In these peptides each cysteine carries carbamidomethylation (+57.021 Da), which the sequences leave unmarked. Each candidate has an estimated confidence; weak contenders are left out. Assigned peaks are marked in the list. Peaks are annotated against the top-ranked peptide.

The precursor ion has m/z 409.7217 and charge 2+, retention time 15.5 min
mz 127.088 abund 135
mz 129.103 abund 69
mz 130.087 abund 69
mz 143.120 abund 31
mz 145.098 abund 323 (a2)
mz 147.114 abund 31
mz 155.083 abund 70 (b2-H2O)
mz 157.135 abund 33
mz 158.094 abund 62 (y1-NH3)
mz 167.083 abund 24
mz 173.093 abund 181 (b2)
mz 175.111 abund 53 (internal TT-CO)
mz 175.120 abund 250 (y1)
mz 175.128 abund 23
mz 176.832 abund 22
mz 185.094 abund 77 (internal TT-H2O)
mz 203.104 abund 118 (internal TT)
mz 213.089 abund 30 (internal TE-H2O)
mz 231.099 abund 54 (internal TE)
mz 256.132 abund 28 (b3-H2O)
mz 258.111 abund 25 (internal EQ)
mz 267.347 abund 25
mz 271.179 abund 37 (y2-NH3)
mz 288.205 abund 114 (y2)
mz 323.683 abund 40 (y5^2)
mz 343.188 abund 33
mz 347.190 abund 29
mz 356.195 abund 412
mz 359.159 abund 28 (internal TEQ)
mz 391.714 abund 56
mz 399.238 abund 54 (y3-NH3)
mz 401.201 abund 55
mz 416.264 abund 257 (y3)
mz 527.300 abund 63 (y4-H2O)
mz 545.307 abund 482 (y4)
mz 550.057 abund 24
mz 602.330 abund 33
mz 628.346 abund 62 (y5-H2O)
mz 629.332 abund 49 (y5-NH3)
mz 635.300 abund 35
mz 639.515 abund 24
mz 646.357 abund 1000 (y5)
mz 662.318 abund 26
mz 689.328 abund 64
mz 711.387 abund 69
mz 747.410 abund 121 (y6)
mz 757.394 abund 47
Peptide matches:
* ATTEQLR, 99%
Mods: none; Molecular formula: C33H59N11O13; Precursor error: -0.7 ppm; Bond coverage: 6 of 6; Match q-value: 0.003; Species: Trichoplusia ni; Observed mass: 817.429 Da; Residues the ladder does not order: none

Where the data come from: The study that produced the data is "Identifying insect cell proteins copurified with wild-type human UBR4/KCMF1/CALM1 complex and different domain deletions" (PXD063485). Sampled organism(s): Trichoplusia ni. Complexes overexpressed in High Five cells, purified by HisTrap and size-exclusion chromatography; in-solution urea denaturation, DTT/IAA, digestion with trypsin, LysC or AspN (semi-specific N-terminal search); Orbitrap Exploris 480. Sample conditions: strain: High Five cells; material: purified recombinant human UBR4/KCMF1/CALM1 complex with copurified insect proteins; extract: HisTrap affinity and size-exclusion purification. Digested with trypsin. The spectra come from Orbitrap Exploris 480, and fragmentation was by HCD.